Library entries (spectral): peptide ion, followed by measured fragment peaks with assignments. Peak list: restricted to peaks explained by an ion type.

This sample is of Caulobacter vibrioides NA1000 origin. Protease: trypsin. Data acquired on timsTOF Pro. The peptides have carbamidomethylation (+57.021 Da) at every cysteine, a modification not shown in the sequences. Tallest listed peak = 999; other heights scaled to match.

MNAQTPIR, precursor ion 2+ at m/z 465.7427
229.0632 173 b2-NH3
317.1284 101 b3
368.2325 102 y3-NH3
385.2519 444 y3
456.7420 107 parent-H2O²⁺
486.2974 317 y4
614.3605 797 y5
685.4001 579 y6
799.4485 999 y7
Match confidence: 0.99

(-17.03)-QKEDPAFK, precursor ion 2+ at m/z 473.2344
284.1222 147 internal-DPA
294.1794 192 y2
365.2141 90 y3
369.1751 112 b3
462.2703 999 y4
466.1849 48 b4-H2O
484.1979 457 b4
559.2861 49 y5-H2O
577.2985 220 y5
634.2801 107 b6-H2O
652.2933 246 b6
688.3325 60 y6-H2O
706.3428 557 y6
945.4634 647 parent
Match confidence: 0.99

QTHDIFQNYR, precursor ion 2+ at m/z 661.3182
349.1580 69 b3-H2O
452.2230 33 y3
464.1924 56 b4-H2O
465.1760 55 b4-NH3
482.1983 71 b4
546.7650 263 y8²⁺
578.2527 87 b5-NH3
580.2797 114 y4
652.3113 407 parent-H2O²⁺
652.8048 850 parent-NH3²⁺
727.3525 123 y5
840.4215 105 y6
955.4647 244 y7
1092.5116 60 y8
1193.5676 129 y9
1321.6312 999 parent
Match confidence: 0.99

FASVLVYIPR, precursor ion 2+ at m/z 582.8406
255.1412 53 y2-NH3
272.1701 138 y2
288.1306 317 b3-H2O
368.2294 36 y3-NH3
376.2213 48 internal-LVY
380.7406 56 y6²⁺
385.2505 102 y3
405.2161 38 b4
464.7810 182 y8-H2O²⁺
500.2966 71 b5-H2O
548.3182 267 y4
647.3839 707 y5
760.4702 999 y6
946.5757 684 y8
Match confidence: 0.99